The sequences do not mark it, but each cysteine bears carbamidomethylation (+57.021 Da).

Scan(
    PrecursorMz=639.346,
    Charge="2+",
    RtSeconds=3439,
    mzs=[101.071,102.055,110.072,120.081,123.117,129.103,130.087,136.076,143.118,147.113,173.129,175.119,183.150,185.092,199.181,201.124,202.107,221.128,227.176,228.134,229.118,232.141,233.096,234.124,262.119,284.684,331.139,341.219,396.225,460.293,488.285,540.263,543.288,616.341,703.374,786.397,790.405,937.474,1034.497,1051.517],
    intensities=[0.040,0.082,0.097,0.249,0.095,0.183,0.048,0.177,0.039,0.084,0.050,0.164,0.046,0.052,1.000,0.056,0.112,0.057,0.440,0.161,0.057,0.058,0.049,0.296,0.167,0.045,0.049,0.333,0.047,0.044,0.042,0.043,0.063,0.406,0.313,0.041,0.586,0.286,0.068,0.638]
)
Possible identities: {"IINFSSPSSLGR": "99%"}
Chemical formula: C56H92N16O18; Monoisotopic mass: 1276.6776 Da; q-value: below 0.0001; Measured neutral mass: 1276.677 Da
Fragment annotation:
Imm-F 120.081
int SL-CO 173.129
y1 175.119
int SP 185.092
a2 199.181
int SL 201.124
b2 227.176
int IN 228.134
y2 232.141
int NF-CO 234.124
int NF 262.119
b3 341.219
a4 460.293
b4 488.285
y6 616.341
y7 703.374
y8 790.405
y9 937.474
y10-NH3 1034.497
y10 1051.517

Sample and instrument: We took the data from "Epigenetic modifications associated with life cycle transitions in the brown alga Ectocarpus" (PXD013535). Material from Ectocarpus siliculosus was analysed. Conditions of this sample: strain: Ec32; material: histones from isolated nuclei; extract: acid-extracted histones, SDS-PAGE gel band, protease digest. Proteins were digested with trypsin. Peptides were fragmented with HCD and the spectra were recorded on Q Exactive HF-X.